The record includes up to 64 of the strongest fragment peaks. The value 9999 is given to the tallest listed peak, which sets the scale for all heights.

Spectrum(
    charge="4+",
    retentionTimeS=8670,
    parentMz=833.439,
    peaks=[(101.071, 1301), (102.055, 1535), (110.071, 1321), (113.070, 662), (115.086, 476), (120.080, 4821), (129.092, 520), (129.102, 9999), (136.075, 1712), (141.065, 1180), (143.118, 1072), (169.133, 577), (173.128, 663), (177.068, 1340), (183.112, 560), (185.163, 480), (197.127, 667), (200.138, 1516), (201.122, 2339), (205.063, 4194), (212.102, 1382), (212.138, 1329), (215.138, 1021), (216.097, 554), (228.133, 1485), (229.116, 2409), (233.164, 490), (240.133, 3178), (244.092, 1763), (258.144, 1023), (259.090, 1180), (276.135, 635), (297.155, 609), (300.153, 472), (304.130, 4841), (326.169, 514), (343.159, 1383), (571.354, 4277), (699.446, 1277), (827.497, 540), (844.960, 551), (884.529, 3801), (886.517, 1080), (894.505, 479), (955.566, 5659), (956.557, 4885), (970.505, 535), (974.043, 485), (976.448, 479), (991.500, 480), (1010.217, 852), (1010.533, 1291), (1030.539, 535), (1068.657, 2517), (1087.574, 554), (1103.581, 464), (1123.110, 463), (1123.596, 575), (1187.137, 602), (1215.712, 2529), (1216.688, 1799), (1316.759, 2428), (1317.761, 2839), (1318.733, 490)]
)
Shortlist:
1) M[Oxidation]GVGDAVQNAKAIDSAVEELTFIAGQKPVVTR (0.90)
PTMs: oxidation on M1
Formula: C144H240N40O48S
Backbone bonds with an ion: 11 of 31
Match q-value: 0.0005
Protein's organism: Bacillus subtilis
Observed mass: 3329.727 Da
Termini: one end was not made by the enzyme
Fragment assignments: 101.071 [imm(Q)], 102.055 [imm(E)], 120.080 [imm(F)], 141.065 [b2-CH4SO], 177.068 [a2], 205.063 [b2], 240.133 [b3-CH4SO], 244.092 [int GDA], 258.144 [int SAV], 276.135 [a3], 297.155 [b4-CH4SO], 300.153 [int AID], 304.130 [b3], 343.159 [int VGDA], 571.354 [y5], 699.446 [y6], 827.497 [y7], 884.529 [y8], 955.566 [y9], 1030.539 [y19++], 1068.657 [y10], 1215.712 [y11], 1316.759 [y12], 1317.761 [y12 isotope]

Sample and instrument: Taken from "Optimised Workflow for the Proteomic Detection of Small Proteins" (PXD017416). The biological source of the sample is Bacillus subtilis subsp. subtilis str. 168. Sample details: strain: 168 trp+; material: cells (intracellular proteins); extract: Lys-C digest; method: Q Exactive, HCD. MS/MS fragmentation: HCD.